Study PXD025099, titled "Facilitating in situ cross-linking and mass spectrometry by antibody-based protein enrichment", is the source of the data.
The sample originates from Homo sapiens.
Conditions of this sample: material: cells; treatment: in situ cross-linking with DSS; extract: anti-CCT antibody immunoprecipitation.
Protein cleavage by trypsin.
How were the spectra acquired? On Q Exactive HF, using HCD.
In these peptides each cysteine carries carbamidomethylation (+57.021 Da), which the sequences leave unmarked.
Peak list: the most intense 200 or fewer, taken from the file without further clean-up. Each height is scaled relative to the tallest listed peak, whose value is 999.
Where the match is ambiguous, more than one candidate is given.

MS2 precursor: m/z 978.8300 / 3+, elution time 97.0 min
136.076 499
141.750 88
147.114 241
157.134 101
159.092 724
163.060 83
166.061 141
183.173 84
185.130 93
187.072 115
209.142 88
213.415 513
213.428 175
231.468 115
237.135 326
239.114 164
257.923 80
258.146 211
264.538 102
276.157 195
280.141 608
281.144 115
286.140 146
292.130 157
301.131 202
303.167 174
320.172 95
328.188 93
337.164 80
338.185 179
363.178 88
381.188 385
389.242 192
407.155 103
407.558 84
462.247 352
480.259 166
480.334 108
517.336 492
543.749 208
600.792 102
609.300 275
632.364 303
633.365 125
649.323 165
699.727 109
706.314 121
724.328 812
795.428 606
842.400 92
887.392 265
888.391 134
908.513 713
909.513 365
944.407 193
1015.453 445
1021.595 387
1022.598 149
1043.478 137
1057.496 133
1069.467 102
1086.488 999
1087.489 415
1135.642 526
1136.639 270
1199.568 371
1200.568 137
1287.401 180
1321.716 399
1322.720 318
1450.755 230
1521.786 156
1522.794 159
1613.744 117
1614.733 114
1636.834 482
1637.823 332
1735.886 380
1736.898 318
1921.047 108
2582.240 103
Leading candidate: [+43.0058]-VHTVEDYQAIVDAEWNILYDKLEK (90%)
PTMs: carbamylation on the N-terminus
Molecular formula: C133H200N32O43
Calculated monoisotopic mass: 2933.4447 Da
Bond coverage: 22 of 23
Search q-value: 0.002
Taxon: Homo sapiens
Observed mass: 2933.468 Da
Residues whose order the peaks leave open: V1-H2
Fragment ions:
imm(Y) 136.076
y1 147.114
int AI-CO 157.134
imm(W) 159.092
int AI 185.130
int DA 187.072
int HT 239.114
y2-H2O 258.146
y2 276.157
b2 280.141
b2 isotope 281.144
int VDA 286.140
int YQ 292.130
int WN 301.131
int HTV-H2O 320.172
int IVD 328.188
int HTV 338.185
b3-H2O 363.178
b3 381.188
y3 389.242
int DYQ 407.155
b4-H2O 462.247
b4 480.259
y4 517.336
b9(2+) 543.749
b5 609.300
y5 632.364
y5 isotope 633.365
b6-H2O 706.314
b6 724.328
y6 795.428
b7 887.392
b7 isotope 888.391
y7 908.513
y7 isotope 909.513
b8 1015.453
y8 1021.595
y8 isotope 1022.598
b9-NH3 1069.467
b9 1086.488
b9 isotope 1087.489
y9 1135.642
y9 isotope 1136.639
b10 1199.568
b10 isotope 1200.568
y10 1321.716
y10 isotope 1322.720
y11 1450.755
y12 1521.786
y12 isotope 1522.794
b14 1613.744
b14 isotope 1614.733
y13 1636.834
y13 isotope 1637.823
y14 1735.886
y14 isotope 1736.898